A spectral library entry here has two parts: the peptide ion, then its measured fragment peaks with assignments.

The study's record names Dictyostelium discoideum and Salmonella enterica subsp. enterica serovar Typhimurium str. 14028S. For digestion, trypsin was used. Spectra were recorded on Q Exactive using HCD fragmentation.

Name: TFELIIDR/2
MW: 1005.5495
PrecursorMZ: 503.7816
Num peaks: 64
101.071 88
102.055 21 immonium E
110.071 49
120.081 236 immonium F
129.102 71
130.086 28
133.085 28
136.075 120
143.117 30
147.112 71
149.023 63
149.044 159
167.042 18
167.055 306
168.054 18
173.128 25
175.118 339 y1
176.105 56
177.101 29
178.053 64
197.128 17
199.179 30 int LI-CO
201.122 22
203.116 16
210.024 20
215.138 21 int EL-CO
221.083 26
221.127 999 a2
227.174 17 int LI
231.111 19 b2-H2O
239.094 94
243.132 57 int EL
249.122 244 b2
261.157 22
273.118 29 y2-NH3
277.117 57 int FE
281.049 97
283.141 19
290.144 62 y2
292.013 49
299.061 730
344.975 161
345.222 23
345.973 21
359.027 137
360.152 24 b3-H2O
378.165 89 b3
386.202 29 y3-NH3
403.230 140 y3
415.034 183
491.245 17 b4
512.312 22
516.313 225 y4
532.324 18
533.325 18
599.254 79
625.396 17
629.397 312 y5
646.370 20
647.365 27
740.423 112 y6-H2O
758.437 537 y6
797.442 22
905.494 27 y7
Assignment confidence: very high